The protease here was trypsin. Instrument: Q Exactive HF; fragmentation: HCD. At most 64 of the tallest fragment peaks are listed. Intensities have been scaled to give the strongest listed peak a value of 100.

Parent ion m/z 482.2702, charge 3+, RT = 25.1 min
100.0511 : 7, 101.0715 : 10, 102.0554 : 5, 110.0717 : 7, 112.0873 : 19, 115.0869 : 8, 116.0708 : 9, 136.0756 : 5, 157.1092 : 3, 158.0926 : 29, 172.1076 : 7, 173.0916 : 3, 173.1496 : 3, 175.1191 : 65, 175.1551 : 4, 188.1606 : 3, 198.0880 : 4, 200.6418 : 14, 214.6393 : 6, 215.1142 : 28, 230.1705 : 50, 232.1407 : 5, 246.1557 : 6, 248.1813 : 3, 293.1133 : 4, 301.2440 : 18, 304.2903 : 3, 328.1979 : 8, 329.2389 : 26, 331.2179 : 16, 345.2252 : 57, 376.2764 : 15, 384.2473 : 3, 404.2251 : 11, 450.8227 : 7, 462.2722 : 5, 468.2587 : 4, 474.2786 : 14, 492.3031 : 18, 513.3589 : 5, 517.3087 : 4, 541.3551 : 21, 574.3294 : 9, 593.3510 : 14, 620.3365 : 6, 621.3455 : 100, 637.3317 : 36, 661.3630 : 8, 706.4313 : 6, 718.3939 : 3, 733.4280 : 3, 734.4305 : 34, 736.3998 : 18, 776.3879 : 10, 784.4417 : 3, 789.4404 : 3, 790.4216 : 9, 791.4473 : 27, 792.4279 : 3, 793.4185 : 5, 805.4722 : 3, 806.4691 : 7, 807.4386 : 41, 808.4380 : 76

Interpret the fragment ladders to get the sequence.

Precursor (3+) at m/z 482.2702: neutral mass 1443.789 Da.

y ladder as read from the C-terminus, with water plus a proton (19.018) as the base:
y1 175.1191: +156.1013 = R
y3 404.2251: +229.1060 = maybe Q + T; order not shown
y4 517.3087: +113.0836 = L/I
y5 574.3294: +57.0207 = G
y6 661.3630: +87.0336 = S
y7 776.3879: +115.0249 = D
Going from the last y ion to the whole peptide (MH+): 668.41 = residues left unassigned

Take a proton (1.007) as the start and read the b series from the N-terminus:
b1 331.2179: +330.2106 = T with the terminal +229.16
b3 541.3551: +210.1372 = maybe L/I + P; order not shown
b5 784.4417: +243.0866 = maybe D + Q, or E + N, or G + W; order not shown

Joining the ladders at b 541.3551 and y 776.3879: 128.06 = Q

Reading, N- to C-terminus: [+229.1629]-T[210.1372 Da]QDSGL[229.1060 Da]R (unresolved stretches are given as masses). L stands for leucine or isoleucine, which have the same mass.

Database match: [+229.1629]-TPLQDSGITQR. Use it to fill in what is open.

210.1372 Da is PL, whose residues add up to 210.137.
229.1060 Da is TQ, whose residues add up to 229.106.
Peptide mass: 1443.788 Da (calculated).

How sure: firm
Fragment ions: 101.0715 -> imm Q, 112.0873 -> imm R-NH3, 157.1092 -> y1-H2O, 158.0926 -> y1-NH3, 175.1191 -> y1, 230.1705 -> tag ion, 331.2179 -> b1, 404.2251 -> y3, 513.3589 -> a3, 517.3087 -> y4, 541.3551 -> b3, 574.3294 -> y5, 661.3630 -> y6, 776.3879 -> y7, 784.4417 -> b5